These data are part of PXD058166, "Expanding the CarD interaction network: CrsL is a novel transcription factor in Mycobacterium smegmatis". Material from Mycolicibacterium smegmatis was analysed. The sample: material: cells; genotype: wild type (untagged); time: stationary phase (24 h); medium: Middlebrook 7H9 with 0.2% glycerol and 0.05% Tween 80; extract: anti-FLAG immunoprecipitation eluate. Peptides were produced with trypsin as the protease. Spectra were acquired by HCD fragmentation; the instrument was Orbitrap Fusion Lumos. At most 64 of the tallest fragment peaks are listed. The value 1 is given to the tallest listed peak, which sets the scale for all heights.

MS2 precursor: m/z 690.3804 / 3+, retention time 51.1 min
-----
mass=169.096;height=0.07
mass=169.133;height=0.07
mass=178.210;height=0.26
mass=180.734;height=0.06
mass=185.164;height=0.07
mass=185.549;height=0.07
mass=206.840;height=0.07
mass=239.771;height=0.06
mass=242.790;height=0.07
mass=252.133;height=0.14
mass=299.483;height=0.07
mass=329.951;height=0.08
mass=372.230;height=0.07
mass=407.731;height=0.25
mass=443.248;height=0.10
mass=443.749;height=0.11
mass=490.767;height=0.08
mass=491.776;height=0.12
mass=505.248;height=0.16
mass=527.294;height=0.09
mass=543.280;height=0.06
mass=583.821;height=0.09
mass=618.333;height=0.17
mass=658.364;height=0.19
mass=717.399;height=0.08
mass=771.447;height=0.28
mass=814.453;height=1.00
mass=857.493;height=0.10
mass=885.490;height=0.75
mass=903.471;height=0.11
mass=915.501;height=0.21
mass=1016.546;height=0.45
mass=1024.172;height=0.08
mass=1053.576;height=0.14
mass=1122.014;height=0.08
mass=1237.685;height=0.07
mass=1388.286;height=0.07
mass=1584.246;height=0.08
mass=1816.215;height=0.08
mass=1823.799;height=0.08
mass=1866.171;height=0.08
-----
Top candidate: ARLPYGLNPATTPVLGSWR (0.99)
PTMs: none | Chemical formula: C95H149N27O25 | Calculated monoisotopic mass: 2068.1218 Da | Cleavages seen: 10 of 18 | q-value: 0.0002 | Protein match: Integral membrane indolylacetylinositol arabinosyltransferase EmbC (embC, I7FMU5) | Residues: 819-837 | Neutral mass: 2068.119 Da
Peaks accounted for: 169.10 (int PA), 407.73 (y7^2), 443.25 (b8^2), 491.78 (b9^2), 505.25 (y4), 527.29 (b10^2), 583.82 (y11-18^2), 618.33 (y5), 658.36 (b6), 717.40 (y6), 771.45 (b7), 814.45 (y7), 857.49 (a8), 885.49 (b8), 915.50 (y8), 1016.55 (y9), 1053.58 (b10)